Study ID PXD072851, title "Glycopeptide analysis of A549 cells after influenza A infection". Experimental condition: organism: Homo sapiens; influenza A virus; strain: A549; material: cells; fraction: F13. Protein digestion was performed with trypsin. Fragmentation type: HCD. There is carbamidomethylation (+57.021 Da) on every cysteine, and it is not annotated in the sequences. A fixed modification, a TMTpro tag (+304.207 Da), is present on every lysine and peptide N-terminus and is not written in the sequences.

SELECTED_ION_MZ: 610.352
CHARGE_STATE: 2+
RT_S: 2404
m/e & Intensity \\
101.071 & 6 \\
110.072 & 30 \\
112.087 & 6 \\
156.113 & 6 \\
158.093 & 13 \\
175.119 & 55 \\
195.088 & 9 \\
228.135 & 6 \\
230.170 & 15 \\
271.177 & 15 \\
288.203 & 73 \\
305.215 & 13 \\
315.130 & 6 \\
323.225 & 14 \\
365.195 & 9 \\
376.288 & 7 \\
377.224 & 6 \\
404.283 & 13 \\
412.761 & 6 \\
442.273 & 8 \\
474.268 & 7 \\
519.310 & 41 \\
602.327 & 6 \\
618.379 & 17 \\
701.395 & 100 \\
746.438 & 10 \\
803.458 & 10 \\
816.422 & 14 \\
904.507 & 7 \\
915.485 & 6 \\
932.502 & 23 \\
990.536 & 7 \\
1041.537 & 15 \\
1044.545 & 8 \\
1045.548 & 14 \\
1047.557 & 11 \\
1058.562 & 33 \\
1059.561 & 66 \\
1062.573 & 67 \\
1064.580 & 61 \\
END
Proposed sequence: VDVQGEIR
Probability correct: 0.99
PTMs: only the fixed ones
Chemical formula: C46[13C]7H91N13[15N]2O17
Explained intensity: 53%
Bond coverage: 7 of 7
Protein: AP-4 complex subunit mu-1 (AP4M1, O00189)
Position in protein: 208-215
Ions assigned:
mz,ion
101.071,imm(Q)
112.087,imm(R-NH3)
158.093,y1-NH3
175.119,y1
228.135,int VQ
271.177,y2-NH3
288.203,y2
305.215,cleaved tag
315.130,int QGE
376.288,a1
404.283,b1
474.268,y4
519.310,b2
602.327,y5
618.379,b3
701.395,y6
746.438,b4
803.458,b5
816.422,y7
904.507,a6
932.502,b6